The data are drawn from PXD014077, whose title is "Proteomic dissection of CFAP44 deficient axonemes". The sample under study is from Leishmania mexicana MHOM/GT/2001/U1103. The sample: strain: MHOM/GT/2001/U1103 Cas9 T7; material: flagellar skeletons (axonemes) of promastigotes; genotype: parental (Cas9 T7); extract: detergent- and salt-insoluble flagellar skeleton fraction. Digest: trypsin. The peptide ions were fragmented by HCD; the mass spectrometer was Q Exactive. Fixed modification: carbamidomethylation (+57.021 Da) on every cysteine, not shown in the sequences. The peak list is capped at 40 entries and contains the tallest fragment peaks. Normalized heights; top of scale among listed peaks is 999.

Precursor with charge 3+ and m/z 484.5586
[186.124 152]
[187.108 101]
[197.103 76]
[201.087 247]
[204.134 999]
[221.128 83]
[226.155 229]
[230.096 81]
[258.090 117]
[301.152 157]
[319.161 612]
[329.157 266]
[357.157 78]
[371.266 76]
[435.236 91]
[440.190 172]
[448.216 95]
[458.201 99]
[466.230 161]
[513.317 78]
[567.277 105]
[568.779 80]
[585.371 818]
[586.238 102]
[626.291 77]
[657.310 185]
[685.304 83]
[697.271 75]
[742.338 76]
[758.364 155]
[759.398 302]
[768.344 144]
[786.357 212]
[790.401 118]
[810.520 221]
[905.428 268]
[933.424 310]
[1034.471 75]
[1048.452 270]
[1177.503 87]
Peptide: AEDGRPCVTFN(+0.98)GK, probability 0.99
Molecular formula: C60H94N18O22S; Error: +2.0 ppm; Explained intensity: 42%; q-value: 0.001; Organism: Leishmania mexicana
Peak labels:
y2-H2O	186.124
y2-NH3	187.108
b2	201.087
y2	204.134
y3-H2O	301.152
y3	319.161
int DGR	329.157
int PCV	357.157
y4-H2O	448.216
int EDGR	458.201
y4	466.230
y5	567.277
y10²⁺	568.779
b6	626.291